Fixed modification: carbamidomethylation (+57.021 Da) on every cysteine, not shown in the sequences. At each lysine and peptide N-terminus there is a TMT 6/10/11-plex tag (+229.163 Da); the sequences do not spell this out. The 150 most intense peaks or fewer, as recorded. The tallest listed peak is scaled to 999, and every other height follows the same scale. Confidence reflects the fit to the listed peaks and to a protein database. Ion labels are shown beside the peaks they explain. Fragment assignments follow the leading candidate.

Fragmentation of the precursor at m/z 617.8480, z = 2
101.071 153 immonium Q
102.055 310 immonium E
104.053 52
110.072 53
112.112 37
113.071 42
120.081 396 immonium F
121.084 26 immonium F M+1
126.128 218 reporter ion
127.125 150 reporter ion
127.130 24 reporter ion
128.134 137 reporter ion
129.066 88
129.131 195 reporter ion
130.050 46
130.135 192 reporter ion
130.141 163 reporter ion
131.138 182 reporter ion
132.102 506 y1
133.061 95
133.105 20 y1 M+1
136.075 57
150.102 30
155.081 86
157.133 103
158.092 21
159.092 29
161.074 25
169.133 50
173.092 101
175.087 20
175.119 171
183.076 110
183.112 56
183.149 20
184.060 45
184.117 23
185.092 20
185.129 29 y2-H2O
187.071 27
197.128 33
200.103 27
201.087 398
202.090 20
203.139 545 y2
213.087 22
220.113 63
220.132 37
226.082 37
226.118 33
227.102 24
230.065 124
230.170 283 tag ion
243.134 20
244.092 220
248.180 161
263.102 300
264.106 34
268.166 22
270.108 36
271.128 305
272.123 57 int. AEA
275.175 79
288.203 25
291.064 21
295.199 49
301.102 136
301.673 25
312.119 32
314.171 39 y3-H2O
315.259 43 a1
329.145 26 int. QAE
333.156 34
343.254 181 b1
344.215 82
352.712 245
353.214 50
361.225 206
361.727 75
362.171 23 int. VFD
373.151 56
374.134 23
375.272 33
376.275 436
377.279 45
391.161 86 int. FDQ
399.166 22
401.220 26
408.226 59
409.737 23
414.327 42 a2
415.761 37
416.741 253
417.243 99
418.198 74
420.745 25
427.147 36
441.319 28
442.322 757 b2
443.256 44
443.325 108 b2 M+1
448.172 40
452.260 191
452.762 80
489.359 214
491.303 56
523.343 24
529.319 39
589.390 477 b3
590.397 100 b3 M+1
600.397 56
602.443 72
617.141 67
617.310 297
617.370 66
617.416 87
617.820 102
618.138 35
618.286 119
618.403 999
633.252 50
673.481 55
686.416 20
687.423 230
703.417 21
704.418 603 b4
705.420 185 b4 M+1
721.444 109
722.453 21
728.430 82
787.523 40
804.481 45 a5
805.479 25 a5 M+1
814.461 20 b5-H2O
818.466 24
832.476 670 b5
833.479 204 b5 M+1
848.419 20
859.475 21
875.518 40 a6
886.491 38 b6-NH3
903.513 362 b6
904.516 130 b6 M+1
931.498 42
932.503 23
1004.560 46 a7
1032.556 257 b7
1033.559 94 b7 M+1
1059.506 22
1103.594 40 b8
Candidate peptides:
* LVFDQAEAL	almost certain
Modified residues: only the fixed ones
Elemental formula: C54[13C]4H92N11[15N]O17
Monoisotopic mass: 1233.6808 Da
Mass error: +0.5 ppm
Intensity explained: 48%
Backbone bonds with an ion: 8 of 8
Cleavage: one end was not made by the enzyme
Order not fixed by the main ion series: none

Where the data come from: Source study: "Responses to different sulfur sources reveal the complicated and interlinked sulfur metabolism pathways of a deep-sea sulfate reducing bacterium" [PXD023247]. This one is from Oceanidesulfovibrio marinus. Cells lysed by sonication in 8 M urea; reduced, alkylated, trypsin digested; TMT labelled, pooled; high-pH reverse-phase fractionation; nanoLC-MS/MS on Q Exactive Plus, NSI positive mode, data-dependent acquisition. Experimental condition: run type: fraction series; strain: CS1; material: cells. Protease: trypsin. The measurements used Q Exactive Plus as the mass spectrometer and HCD for fragmentation.